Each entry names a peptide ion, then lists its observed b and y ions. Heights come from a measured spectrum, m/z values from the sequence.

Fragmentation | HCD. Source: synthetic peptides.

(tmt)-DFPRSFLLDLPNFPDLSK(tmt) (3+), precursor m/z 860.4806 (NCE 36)
* 345.197(10) <b1>
* 373.213(2) <b4++>
* 376.276(16) <y1>
* 394.739(10) <y5++>
* 463.308(21) <y2>
* 468.274(5) <y6++>
* 490.264(1) <b6++>
* 492.266(3) <b2>
* 546.806(4) <b7++>
* 573.821(5) <y8++>
* 576.392(28) <y3>
* 603.348(4) <b8++>
* 630.363(1) <y9++>
* 660.861(100) <b9++>
* 691.419(16) <y4>
* 717.403(24) <b10++>
* 745.419(1) <b4>
* 765.930(10) <b11++>
* 788.472(74) <y5>
* 822.951(31) <b12++>
* 896.485(8) <b13++>
* 935.540(11) <y6>
* 1002.525(4) <b15++>
* 1044.588(1) <y16++>
* 1049.583(8) <y7>
* 1092.604(2) <b7>
* 1118.122(3) <y17++>
* 1146.636(17) <y8>
* 1205.688(3) <b8>
* 1259.720(10) <y9>
* 1320.715(31) <b9>
* 1374.747(1) <y10>
* 1433.799(9) <b10>
* 1644.895(2) <b12>
* 1791.963(1) <b13>

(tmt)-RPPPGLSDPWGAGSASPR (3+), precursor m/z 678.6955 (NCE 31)
* 175.119(4) <y1>
* 272.172(1) <y2>
* 386.271(5) <b1>
* 424.271(2) <b6++>
* 430.241(1) <y4>
* 467.787(3) <b7++>
* 493.246(10) <y10++>
* 517.273(1) <y5>
* 525.301(100) <b8++>
* 573.827(6) <b9++>
* 574.294(7) <y6>
* 645.331(4) <y7>
* 666.867(6) <b10++>
* 695.377(5) <b11++>
* 702.353(18) <y8>
* 730.896(3) <b12++>
* 759.407(2) <b13++>
* 776.381(2) <y16++>
* 802.923(1) <b14++>
* 824.908(3) <y17++>
* 838.441(2) <b15++>
* 847.535(1) <b6>
* 881.957(3) <b16++>
* 888.432(6) <y9>
* 930.484(3) <b17++>
* 934.567(1) <b7>
* 985.485(49) <y10>
* 1049.594(11) <b8>
* 1100.512(1) <y11>
* 1187.544(1) <y12>

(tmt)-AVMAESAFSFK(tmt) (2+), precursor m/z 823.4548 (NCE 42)
* 301.207(100) <b1>
* 376.276(33) <y1>
* 400.276(68) <b2>
* 523.344(17) <y2>
* 531.316(42) <b3>
* 602.353(23) <b4>
* 610.376(21) <y3>
* 731.396(22) <b5>
* 757.445(10) <y4>
* 818.428(17) <b6>
* 828.482(6) <y5>
* 889.465(9) <b7>
* 915.514(7) <y6>
* 1036.533(4) <b8>
* 1044.556(3) <y7>
* 1115.593(4) <y8>
* 1123.566(2) <b9>
* 1246.634(2) <y9>

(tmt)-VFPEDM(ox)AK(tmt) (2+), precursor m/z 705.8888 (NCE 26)
* 329.239(80) <b1>
* 376.276(11) <y1>
* 447.313(6) <y2>
* 468.239(9) <y6++>
* 476.307(100) <b2>
* 541.773(28) <y7++>
* 594.348(67) <y3>
* 702.402(13) <b4>
* 709.375(14) <y4>
* 817.429(76) <b5>
* 935.471(84) <y6>
* 1035.502(3) <b7>
* 1082.539(63) <y7>

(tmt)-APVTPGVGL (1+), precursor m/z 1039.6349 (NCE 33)
* 189.123(2) <y2>
* 288.192(3) <y3>
* 301.207(69) <b1>
* 345.213(2) <y4>
* 398.260(12) <b2>
* 442.266(63) <y5>
* 497.328(47) <b3>
* 543.314(17) <y6>
* 598.376(100) <b4>
* 695.429(1) <b5>
* 739.435(18) <y8>
* 752.450(15) <b6>
* 851.519(16) <b7>
* 908.540(5) <b8>

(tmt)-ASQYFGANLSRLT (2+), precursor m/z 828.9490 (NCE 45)
* 120.066(3) <y1>
* 233.150(9) <y2>
* 301.207(97) <b1>
* 388.239(62) <b2>
* 389.251(12) <y3>
* 476.283(8) <y4>
* 516.298(100) <b3>
* 589.367(4) <y5>
* 679.361(65) <b4>
* 703.410(3) <y6>
* 712.878(2) <b11++>
* 774.447(1) <y7>
* 826.430(18) <b5>
* 831.468(7) <y8>
* 883.451(32) <b6>
* 954.488(16) <b7>
* 978.537(5) <y9>
* 1068.531(16) <b8>
* 1141.600(4) <y10>
* 1268.647(3) <b10>
* 1269.659(3) <y11>
* 1356.691(4) <y12>

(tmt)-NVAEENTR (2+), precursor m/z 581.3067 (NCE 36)
* 175.119(100) <y1>
* 276.167(7) <y2>
* 344.213(88) <b1>
* 390.210(51) <y3>
* 443.282(70) <b2>
* 514.319(73) <b3>
* 519.252(60) <y4>
* 643.361(100) <b4>
* 648.295(11) <y5>
* 719.332(65) <y6>
* 772.404(82) <b5>
* 818.400(43) <y7>
* 886.447(54) <b6>
* 987.494(28) <b7>

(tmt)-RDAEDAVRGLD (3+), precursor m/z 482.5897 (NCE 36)
* 134.045(21) <y1>
* 193.639(11) <b1++>
* 247.129(5) <y2>
* 251.153(51) <b2++>
* 351.193(19) <b4++>
* 408.706(100) <b5++>
* 460.251(11) <y4>
* 493.759(16) <b7++>
* 559.320(22) <y5>
* 630.357(57) <y6>
* 745.384(25) <y7>
* 887.442(9) <b6>
* 945.464(8) <y9>

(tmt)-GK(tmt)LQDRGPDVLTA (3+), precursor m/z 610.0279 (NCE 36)
* 191.103(54) <y2>
* 443.300(8) <b4++>
* 500.813(35) <b5++>
* 713.414(100) <b9++>
* 762.949(54) <b10++>
* 819.491(38) <b11++>
* 828.457(12) <y8>